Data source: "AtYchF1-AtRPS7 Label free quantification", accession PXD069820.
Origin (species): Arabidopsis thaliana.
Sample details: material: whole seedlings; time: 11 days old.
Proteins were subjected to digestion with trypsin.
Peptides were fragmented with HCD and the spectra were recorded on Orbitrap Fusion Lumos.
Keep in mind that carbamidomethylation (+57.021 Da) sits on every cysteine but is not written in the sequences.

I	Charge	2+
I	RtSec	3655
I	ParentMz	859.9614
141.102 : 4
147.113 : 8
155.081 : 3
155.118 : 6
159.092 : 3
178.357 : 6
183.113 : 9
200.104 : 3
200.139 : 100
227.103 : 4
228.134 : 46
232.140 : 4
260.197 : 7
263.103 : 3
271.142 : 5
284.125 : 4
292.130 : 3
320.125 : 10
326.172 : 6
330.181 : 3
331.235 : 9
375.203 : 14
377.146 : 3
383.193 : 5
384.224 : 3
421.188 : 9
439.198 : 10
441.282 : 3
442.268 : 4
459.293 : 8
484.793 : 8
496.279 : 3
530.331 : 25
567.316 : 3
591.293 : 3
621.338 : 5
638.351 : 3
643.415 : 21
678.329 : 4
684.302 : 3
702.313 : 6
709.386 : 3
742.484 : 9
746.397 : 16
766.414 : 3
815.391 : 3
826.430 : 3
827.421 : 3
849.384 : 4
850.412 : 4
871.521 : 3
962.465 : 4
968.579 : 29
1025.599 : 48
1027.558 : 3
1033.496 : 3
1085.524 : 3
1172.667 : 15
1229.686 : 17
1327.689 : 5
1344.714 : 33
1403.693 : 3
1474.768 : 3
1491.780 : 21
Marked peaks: y1 (147.113), y2 (260.197), y3 (331.235), y4 (459.293), y5 (530.331), y6 (643.415), y7 (742.484), y8 (871.521), y9 (968.579), y9(2+) (484.793), y10 (1025.599), y11 (1172.667), y12 (1229.686), y13 (1344.714), y14 (1491.780), y14(2+) (746.397), b2 (228.134), b3 (375.203), y4-H2O (441.282), y4-NH3 (442.268), y13-NH3 (1327.689), y14-NH3 (1474.768), a2 (200.139), internal GP (155.081), internal AQ (200.104), internal PE (227.103), internal FN(deam) (263.103), internal AQA (271.142), internal GPE (284.125), internal FN(deam)G (320.125), internal PEV (326.172), internal N(deam)GFG (377.146), internal GPEV (383.193), internal IAQA (384.224), internal PEVIAQ (638.351)
Match: NIFN(deam)GFGPEVIAQALK
ID confidence: almost certain
Calculated monoisotopic mass: 1717.9039 Da | Precursor error: +2.5 ppm | Matched intensity: 81% | Bonds covered: 14 of 15 | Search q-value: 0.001